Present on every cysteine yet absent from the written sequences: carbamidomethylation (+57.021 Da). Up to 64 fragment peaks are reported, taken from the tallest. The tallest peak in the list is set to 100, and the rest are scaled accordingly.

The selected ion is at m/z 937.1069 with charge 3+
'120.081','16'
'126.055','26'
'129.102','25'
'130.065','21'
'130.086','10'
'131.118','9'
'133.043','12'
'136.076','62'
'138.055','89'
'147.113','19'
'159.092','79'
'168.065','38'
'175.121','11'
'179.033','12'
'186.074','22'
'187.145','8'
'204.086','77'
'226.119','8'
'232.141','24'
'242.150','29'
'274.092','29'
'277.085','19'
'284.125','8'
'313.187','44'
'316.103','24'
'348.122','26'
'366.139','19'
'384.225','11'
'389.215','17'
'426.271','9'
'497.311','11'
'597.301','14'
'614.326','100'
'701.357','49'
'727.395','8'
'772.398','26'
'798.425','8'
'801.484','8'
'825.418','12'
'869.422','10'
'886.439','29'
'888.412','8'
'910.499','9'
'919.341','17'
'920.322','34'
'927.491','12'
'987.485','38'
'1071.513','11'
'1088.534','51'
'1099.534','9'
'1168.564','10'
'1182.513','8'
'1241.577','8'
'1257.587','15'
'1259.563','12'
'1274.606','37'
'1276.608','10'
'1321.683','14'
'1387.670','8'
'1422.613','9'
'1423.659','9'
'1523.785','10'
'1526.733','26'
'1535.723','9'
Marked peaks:
m/z 147.11: y1 +K
m/z 389.22: y3 +NQ
m/z 614.33: y5 +PQ
m/z 701.36: y6 +S
m/z 772.40: y7 +A
m/z 886.44: y8 +N
m/z 987.49: y9 +T
m/z 1088.53: y10 +T
m/z 1274.61: y11 +W
m/z 1387.67: y12 +L
m/z 242.15: b2 +LQ
m/z 313.19: b3 +A
m/z 426.27: b4 +L
m/z 497.31: b5 +A
m/z 727.40: b7 +TE
m/z 798.43: b8 +A
m/z 927.49: b9 +E
m/z 1099.53: b11 +N[Deamidated]G
m/z 1259.56: b12 +C
m/z 1422.61: b13 +Y
m/z 1535.72: b14 +L
m/z 129.10: y1-H2O
m/z 130.09: y1-NH3
m/z 597.30: y5-NH3
m/z 869.42: y8-NH3
m/z 1071.51: y10-NH3
m/z 1257.59: y11-NH3
m/z 226.12: internal PQ
m/z 384.23: internal QALA
m/z 133.04: imm(C(cam))
m/z 136.08: imm(Y)
m/z 159.09: imm(W)
Best hit: LQALATEAEN[Deamidated]GCYLWTTNASPQNQK (0.95)
Mods: deamidation on N10
Molecular formula: C120H185N33O43S
Precursor error: -1.3 ppm
Backbone bonds with an ion: 19 of 24
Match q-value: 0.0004
Protein's organism: Dicentrarchus labrax

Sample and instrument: This sample is of Dicentrarchus labrax origin. The sample: material: blood serum. The proteins had been digested by trypsin. Instrument for these spectra: Orbitrap Exploris 480.